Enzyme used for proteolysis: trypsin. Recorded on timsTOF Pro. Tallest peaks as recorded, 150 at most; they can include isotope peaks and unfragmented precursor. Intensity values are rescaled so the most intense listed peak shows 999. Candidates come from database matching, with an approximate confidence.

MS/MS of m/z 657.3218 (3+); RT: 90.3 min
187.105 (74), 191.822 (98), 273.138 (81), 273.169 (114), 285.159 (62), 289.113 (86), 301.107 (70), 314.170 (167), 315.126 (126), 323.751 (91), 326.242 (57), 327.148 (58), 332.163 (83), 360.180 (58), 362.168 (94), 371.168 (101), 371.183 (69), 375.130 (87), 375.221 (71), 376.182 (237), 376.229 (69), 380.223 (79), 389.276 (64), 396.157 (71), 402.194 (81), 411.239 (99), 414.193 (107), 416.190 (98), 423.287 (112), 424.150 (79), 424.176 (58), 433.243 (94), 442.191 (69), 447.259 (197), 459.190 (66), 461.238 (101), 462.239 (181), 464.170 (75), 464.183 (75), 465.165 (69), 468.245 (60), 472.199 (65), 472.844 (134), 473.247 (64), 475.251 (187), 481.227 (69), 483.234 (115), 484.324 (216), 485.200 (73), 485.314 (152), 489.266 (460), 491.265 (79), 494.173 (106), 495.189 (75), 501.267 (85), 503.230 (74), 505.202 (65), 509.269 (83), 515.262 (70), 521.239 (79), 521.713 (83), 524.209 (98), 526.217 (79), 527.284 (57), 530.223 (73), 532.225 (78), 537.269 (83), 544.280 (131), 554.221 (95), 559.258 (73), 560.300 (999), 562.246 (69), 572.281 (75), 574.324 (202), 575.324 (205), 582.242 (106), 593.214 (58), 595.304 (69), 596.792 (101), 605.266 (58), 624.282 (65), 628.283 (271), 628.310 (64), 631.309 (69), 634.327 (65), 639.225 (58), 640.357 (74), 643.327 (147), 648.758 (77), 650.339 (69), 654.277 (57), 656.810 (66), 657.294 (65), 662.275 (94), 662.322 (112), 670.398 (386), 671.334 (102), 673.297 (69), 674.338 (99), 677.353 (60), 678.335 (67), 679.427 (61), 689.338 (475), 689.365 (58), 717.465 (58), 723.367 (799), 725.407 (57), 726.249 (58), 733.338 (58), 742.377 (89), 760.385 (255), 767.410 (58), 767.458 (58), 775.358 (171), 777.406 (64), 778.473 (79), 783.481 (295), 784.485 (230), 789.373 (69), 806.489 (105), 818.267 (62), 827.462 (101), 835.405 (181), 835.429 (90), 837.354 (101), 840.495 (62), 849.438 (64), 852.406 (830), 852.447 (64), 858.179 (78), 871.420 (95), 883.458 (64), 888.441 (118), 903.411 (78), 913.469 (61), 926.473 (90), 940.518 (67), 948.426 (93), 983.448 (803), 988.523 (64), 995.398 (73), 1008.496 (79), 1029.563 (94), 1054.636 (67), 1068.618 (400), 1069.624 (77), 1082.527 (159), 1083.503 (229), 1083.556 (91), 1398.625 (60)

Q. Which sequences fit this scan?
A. LFDVVDAQVMEYANDLK
Certainty: almost certain

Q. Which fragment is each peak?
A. 314.17 -> DVV internal; 315.13 -> DAQ internal; 362.17 -> FDV internal; 375.22 -> y3; 376.18 -> b3; 424.15 -> MEY internal; 447.26 -> a4; 461.24 -> FDVV internal; 475.25 -> b4; 489.27 -> y4; 495.19 -> MEYA internal; 560.30 -> y5; 574.32 -> b5; 596.79 -> y10-H2O²⁺; 671.33 -> b6-H2O; 689.34 -> b6; 723.37 -> y6; 742.38 -> b7-H2O; 760.39 -> b7; 789.37 -> y14-NH3²⁺; 852.41 -> y7; 871.42 -> b8-NH3; 888.44 -> b8; 983.45 -> y8; 1082.53 -> y9

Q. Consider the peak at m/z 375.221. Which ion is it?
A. Identity of m/z 375.221: y3 - the last 3 residues (DLK), charge 1+.

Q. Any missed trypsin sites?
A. Zero.

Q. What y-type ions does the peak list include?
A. y3, y4, y5, y6, y7, y8 and y9.

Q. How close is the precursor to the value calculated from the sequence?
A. From the calculated m/z, 657.3240, an error of -3.4 ppm follows.